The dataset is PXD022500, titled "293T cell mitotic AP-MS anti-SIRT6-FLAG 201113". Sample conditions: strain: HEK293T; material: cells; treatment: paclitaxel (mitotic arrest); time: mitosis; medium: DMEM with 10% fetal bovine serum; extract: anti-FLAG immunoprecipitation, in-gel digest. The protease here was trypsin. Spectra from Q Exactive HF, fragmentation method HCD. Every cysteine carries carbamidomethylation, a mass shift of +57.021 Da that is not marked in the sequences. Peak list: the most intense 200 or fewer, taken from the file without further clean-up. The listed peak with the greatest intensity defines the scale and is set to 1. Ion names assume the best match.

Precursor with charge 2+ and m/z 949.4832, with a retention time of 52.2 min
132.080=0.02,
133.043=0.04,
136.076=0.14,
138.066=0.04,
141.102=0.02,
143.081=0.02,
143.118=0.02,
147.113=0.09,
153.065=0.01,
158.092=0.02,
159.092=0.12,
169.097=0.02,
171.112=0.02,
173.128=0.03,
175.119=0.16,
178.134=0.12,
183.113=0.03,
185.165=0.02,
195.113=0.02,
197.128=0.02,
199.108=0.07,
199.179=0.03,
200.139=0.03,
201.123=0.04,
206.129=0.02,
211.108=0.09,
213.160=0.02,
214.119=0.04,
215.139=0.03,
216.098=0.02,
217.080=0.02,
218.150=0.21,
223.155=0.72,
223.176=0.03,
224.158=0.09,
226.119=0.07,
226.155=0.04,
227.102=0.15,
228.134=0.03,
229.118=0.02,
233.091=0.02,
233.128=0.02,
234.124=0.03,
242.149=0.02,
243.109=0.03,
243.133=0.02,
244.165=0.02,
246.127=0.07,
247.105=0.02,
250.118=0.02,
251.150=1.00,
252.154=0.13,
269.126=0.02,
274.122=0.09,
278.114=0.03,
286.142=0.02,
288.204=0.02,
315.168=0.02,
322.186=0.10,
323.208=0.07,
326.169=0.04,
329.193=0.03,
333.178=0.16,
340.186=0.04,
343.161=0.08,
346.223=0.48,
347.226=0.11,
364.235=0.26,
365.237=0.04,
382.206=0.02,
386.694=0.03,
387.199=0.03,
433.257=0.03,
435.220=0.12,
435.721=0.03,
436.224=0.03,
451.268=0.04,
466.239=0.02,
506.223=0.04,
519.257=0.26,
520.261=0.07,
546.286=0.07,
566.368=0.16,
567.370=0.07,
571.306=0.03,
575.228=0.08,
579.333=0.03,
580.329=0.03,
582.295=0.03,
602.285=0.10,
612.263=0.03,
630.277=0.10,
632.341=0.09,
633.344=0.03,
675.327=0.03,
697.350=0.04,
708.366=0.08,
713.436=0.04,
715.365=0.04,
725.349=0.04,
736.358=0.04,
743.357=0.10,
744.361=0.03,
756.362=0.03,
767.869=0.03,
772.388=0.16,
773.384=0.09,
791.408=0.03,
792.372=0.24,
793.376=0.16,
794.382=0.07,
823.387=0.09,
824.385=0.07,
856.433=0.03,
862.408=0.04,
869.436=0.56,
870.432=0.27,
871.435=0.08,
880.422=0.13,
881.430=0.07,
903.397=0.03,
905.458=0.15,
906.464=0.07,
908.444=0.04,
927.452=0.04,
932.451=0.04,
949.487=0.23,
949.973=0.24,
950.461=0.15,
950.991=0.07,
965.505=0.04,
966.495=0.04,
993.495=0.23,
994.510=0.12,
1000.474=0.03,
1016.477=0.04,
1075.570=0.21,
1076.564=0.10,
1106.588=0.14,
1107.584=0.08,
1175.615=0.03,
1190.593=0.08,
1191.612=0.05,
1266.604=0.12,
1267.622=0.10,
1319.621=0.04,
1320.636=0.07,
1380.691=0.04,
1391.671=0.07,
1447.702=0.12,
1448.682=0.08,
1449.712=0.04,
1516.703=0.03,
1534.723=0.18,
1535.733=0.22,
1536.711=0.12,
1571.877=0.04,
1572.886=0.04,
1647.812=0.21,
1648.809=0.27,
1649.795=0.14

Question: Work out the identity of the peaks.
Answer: 147.113 = y1 +K | 218.150 = y2 +A | 333.178 = y3 +D | 519.257 = y4 +W | 632.341 = y5 +I | 792.372 = y6 +C | 905.458 = y7 +I | 1075.570 = y9 +GL | 1190.593 = y10 +D | 1319.621 = y11 +E | 1447.702 = y13 +GA | 1534.723 = y14 +S | 767.869 = y14^2 | 1647.812 = y15 +I | 251.150 = b2 +HL | 364.235 = b3 +I | 451.268 = b4 +S | 579.333 = b6 +GA | 708.366 = b7 +E | 823.387 = b8 +D | 880.422 = b9 +G | 993.495 = b10 +L | 1106.588 = b11 +I | 1266.604 = b12 +C | 200.139 = y2-H2O | 201.123 = y2-NH3 | 315.168 = y3-H2O | 1516.703 = y14-H2O | 346.223 = b3-H2O | 433.257 = b4-H2O | 862.408 = b9-H2O | 223.155 = a2 | 965.505 = a10 | 143.118 = int. GL-CO | 171.112 = int. GL | 216.098 = int. SGA | 246.127 = int. IC-CO | 274.122 = int. IC | 286.142 = int. DGL | 575.228 = int. CIWD | 133.043 = immonium C(cam) | 159.092 = immonium W | 224.158 = a2 isotope | 252.154 = b2 isotope | 347.226 = b3-H2O isotope | 365.237 = b3 isotope | 520.261 = y4 isotope | 633.344 = y5 isotope | 793.376 = y6 isotope | 794.382 = y6 2nd isotope | 824.385 = b8 isotope | 881.430 = b9 isotope | 906.464 = y7 isotope | 1076.564 = y9 isotope | 1107.584 = b11 isotope | 1535.733 = y14 isotope | 1648.809 = y15 isotope

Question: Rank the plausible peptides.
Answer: HLISGAEDGLICIWDAK (prob. 0.99)

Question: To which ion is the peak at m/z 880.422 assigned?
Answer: Peak at m/z 880.422, assigned b9: the first 9 residues (HLISGAEDG), charge 1+.

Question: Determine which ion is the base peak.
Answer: The peak at m/z 251.150 is assigned to b2, which represents the first 2 residues (HL), charge 1+.